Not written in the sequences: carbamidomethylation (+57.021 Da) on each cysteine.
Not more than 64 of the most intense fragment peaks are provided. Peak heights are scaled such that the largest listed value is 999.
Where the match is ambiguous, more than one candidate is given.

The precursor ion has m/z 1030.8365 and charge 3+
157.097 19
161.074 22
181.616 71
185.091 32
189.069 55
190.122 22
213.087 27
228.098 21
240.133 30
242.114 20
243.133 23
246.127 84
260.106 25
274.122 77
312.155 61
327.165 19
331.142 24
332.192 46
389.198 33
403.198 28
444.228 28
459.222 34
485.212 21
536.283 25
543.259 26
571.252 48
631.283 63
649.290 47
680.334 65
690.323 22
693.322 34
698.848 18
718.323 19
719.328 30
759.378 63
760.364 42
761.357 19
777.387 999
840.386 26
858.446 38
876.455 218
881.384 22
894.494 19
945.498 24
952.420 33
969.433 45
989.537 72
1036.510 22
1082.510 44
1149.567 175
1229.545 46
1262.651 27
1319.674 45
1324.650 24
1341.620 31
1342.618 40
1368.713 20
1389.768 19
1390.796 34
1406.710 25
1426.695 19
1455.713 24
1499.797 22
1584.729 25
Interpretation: GMAPDVFYAFELLETSGICIVPGSGFGQK
P(correct): 99%
Next best: n/a
Formula: C141H212N32O42S2
Calculated monoisotopic mass: 3089.4878 Da
Mass error: -0.1 ppm
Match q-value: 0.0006
From protein: alanine transaminase (Alat, Q9VYD9)
Precursor neutral mass: 3089.488 Da
Residues the ladder does not order: G1-M2, P4-V6, F10-L12, L13-T15, G23-S24, G27-K29
Peak annotations: [(161.074, "a2"), (185.091, "internal PD-CO"), (189.069, "b2"), (213.087, "internal PD"), (240.133, "y4++"), (242.114, "internal PGS"), (243.133, "internal EL"), (246.127, "internal IC-CO"), (260.106, "b3"), (274.122, "internal IC"), (312.155, "internal PDV"), (331.142, "internal GIC"), (332.192, "y3"), (389.198, "y8++"), (444.228, "internal GICI"), (459.222, "internal PDVF"), (536.283, "y5"), (543.259, "a6"), (571.252, "b6"), (680.334, "y7"), (690.323, "a7"), (693.322, "internal PDVFYA"), (718.323, "b7"), (759.378, "y8-H2O"), (760.364, "y8-NH3"), (777.387, "y8"), (858.446, "y9-H2O"), (876.455, "y9"), (881.384, "b8"), (952.420, "b9"), (989.537, "y10"), (1149.567, "y11"), (1262.651, "y12"), (1319.674, "y13"), (1341.620, "b12"), (1342.618, "b12 isotope"), (1406.710, "y14")]

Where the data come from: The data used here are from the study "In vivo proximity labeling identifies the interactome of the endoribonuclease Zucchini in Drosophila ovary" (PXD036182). Sample: Drosophila melanogaster. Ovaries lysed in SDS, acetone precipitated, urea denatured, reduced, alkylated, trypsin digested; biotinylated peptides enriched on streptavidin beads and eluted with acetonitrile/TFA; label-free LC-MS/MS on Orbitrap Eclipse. Sample conditions: material: ovary; extract: streptavidin-enriched biotinylated peptides. Protease: trypsin. Tandem mass spectra were obtained on Orbitrap Eclipse by means of HCD fragmentation.